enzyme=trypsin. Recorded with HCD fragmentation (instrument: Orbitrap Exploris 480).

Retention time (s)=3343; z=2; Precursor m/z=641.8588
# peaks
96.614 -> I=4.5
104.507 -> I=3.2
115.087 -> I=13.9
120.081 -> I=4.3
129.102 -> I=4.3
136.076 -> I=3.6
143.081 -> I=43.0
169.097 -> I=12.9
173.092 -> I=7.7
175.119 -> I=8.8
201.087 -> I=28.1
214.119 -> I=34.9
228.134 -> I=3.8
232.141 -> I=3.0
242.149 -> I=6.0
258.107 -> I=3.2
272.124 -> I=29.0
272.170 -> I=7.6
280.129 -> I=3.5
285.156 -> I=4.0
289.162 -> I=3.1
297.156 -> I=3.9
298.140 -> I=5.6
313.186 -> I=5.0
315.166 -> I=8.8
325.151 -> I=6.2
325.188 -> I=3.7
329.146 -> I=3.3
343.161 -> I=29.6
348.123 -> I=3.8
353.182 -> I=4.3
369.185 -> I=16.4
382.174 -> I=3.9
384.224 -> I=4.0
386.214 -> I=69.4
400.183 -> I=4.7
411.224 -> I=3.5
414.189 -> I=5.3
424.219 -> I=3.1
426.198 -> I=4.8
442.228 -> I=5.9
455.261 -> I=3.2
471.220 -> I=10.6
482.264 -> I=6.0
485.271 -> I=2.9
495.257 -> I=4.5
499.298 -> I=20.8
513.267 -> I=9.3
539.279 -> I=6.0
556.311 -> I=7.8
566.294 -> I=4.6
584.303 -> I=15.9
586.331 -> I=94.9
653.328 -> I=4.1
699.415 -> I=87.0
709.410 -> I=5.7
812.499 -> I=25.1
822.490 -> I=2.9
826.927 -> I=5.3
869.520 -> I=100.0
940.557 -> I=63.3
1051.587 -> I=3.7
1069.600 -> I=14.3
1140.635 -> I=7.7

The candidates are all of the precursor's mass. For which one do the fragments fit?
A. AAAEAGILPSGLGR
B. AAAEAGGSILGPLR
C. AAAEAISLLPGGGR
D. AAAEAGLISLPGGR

Answer: D, AAAEAGLISLPGGR. Matching b and y ions: 15 for A, 10 for B, 12 for C and 18 for D.

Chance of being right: 99%
Fragment ions:
ion	m/z
y1	175.119
y2	232.141
y3	289.162
y4	386.214
y5	499.298
y6	586.331
y7	699.415
y8	812.499
y9	869.520
y10	940.557
y11	1069.600
y12	1140.635
b2	143.081
b3	214.119
b4	343.161
b6	471.220
b7	584.303
b12	1051.587
y4-NH3	369.185
b4-H2O	325.151
b7-H2O	566.294
a2	115.087
a4	315.166
a7	556.311
internal-AE-CO	173.092
internal-AE	201.087
internal-AGL	242.149
internal-EAG	258.107
internal-AAE	272.124
internal-LPGG	325.188
internal-AEAG	329.146